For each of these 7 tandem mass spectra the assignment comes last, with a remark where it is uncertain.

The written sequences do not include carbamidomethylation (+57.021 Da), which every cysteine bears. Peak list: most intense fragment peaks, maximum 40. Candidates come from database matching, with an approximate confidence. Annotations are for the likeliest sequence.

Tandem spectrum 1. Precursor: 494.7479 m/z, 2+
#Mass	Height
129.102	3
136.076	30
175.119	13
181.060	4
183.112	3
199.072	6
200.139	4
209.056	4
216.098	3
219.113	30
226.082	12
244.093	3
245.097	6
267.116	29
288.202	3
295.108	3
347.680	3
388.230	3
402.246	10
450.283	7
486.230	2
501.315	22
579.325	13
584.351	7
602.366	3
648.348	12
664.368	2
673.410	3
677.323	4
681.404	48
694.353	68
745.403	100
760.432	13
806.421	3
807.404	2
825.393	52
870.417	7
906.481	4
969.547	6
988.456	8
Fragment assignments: 175.119 -> y1; 216.098 -> a2; 226.082 -> b2-H2O; 244.093 -> b2; 288.202 -> y2; 402.246 -> y3; 486.230 -> precursor-NH3++; 501.315 -> y4; 584.351 -> y5-CH4SO; 648.348 -> y5; 681.404 -> y6-CH4SO; 745.403 -> y6
Leading candidate: ENPM(ox)VNLR
Posterior probability: 98%
Runners-up: none
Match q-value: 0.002; Source protein: Flocculation protein FLO11 (LOC113504399, A0A7E5WQ43); Organism: Trichoplusia ni; Precursor neutral mass: 987.481 Da

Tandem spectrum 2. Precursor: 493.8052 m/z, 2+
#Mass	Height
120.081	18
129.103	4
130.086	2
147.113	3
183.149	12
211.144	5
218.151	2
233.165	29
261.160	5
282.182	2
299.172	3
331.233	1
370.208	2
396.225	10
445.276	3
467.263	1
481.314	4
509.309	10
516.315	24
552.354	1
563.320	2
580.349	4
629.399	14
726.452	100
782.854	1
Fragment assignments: 120.081 -> imm(F); 129.103 -> y1-H2O; 130.086 -> y1-NH3; 147.113 -> y1; 183.149 -> LP-CO internal; 211.144 -> LP internal; 218.151 -> y2; 233.165 -> a2; 261.160 -> b2; 282.182 -> PIA internal; 299.172 -> IAN internal; 331.233 -> y3; 370.208 -> ANIA internal; 396.225 -> PIAN internal; 445.276 -> y4; 509.309 -> PIANI internal; 516.315 -> y5; 580.349 -> PIANIA internal; 629.399 -> y6; 726.452 -> y7
Leading candidate: FLPIANIAK
Posterior probability: 99%
Runners-up: none
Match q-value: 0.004; Precursor neutral mass: 985.596 Da

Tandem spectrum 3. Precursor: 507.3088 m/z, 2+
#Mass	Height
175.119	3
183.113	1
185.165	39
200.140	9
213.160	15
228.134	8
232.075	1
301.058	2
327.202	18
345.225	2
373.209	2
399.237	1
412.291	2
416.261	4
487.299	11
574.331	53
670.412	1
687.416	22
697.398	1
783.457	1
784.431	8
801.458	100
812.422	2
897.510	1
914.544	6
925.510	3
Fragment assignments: 175.119 -> y1; 185.165 -> a2; 200.140 -> IN-CO internal; 213.160 -> b2; 228.134 -> IN internal; 327.202 -> b3; 345.225 -> y3; 399.237 -> y4-NH3; 416.261 -> y4; 487.299 -> y5; 574.331 -> y6; 687.416 -> y7; 784.431 -> y8-NH3; 801.458 -> y8; 897.510 -> y9-NH3; 914.544 -> y9
Leading candidate: VINISAAGIR
Posterior probability: 98%
Runners-up: none
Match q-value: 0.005; Source protein: HECT-type E3 ubiquitin transferase (LOC113492745, A0A7E5VD20); Organism: Trichoplusia ni; Precursor neutral mass: 1012.603 Da

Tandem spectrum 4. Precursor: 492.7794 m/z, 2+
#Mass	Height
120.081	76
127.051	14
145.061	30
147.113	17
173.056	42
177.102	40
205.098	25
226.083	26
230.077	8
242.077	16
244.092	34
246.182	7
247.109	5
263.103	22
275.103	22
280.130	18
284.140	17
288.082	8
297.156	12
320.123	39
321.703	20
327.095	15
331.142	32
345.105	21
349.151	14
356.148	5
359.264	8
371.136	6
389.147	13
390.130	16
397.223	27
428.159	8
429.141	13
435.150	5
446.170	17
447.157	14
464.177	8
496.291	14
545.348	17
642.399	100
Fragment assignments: 147.113 -> y1; 226.083 -> b2-H2O; 244.092 -> b2; 246.182 -> y2; 321.703 -> y5++; 359.264 -> y3; 397.223 -> PWL internal; 496.291 -> VPWL internal; 545.348 -> y4; 642.399 -> y5
Leading candidate: ENVPWLVK
Posterior probability: 90%
Runners-up: none
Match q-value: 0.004; Precursor neutral mass: 983.544 Da

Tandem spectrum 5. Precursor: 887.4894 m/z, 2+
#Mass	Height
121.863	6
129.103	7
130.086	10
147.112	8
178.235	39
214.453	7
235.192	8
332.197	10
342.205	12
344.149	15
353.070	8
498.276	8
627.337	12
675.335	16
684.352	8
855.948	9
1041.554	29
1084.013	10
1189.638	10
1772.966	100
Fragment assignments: none
Leading candidate: unidentified
Precursor neutral mass: 1772.964 Da

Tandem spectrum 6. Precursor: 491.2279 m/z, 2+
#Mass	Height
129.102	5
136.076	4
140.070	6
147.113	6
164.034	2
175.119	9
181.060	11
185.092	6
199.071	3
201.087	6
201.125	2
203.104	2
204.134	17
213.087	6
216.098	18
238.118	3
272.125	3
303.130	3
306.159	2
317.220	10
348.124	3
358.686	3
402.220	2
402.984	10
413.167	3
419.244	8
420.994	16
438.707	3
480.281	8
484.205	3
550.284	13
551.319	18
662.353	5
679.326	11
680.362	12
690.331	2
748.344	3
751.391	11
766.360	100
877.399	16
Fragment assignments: 175.119 -> y1; 199.071 -> b2-NH3; 216.098 -> b2; 303.130 -> b3; 306.159 -> y2; 348.124 -> SEM internal; 402.220 -> y3-NH3; 419.244 -> y3; 438.707 -> y7-H2O++; 550.284 -> y4; 679.326 -> y5; 748.344 -> y6-H2O; 766.360 -> y6; 877.399 -> y7-NH3
Leading candidate: SQSEMLMR
Posterior probability: 98%
Runners-up: none
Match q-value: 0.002; Precursor neutral mass: 980.441 Da

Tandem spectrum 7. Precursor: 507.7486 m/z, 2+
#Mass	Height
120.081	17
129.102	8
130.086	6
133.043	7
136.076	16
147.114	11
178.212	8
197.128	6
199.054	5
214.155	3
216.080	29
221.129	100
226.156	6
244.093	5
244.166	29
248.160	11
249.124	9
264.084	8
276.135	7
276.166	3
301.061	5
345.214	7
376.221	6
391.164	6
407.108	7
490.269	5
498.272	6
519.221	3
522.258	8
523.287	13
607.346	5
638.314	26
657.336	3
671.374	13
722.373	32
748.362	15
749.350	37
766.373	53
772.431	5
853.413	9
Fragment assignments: 120.081 -> imm(F); 129.102 -> y1-H2O; 130.086 -> y1-NH3; 147.114 -> y1; 221.129 -> a2; 244.093 -> QD internal; 248.160 -> y2; 249.124 -> b2; 276.135 -> FQ internal; 376.221 -> y3; 391.164 -> FQD internal; 519.221 -> QDFQ internal; 523.287 -> y4; 638.314 -> y5; 748.362 -> y6-H2O; 749.350 -> y6-NH3; 766.373 -> y6
Leading candidate: TFQDFQTK
Posterior probability: 99%
Runners-up: none
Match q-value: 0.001; Source protein: Tyrosine-protein phosphatase non-receptor type 23-like (LOC113493128, A0A7E5VER1); Organism: Trichoplusia ni; Precursor neutral mass: 1013.483 Da

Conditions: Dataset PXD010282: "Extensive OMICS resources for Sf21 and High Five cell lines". Organisms in this study: Spodoptera frugiperda and Trichoplusia ni. Proteins were subjected to digestion with trypsin. The software merged each recognised isotope cluster into one peak at charge 1.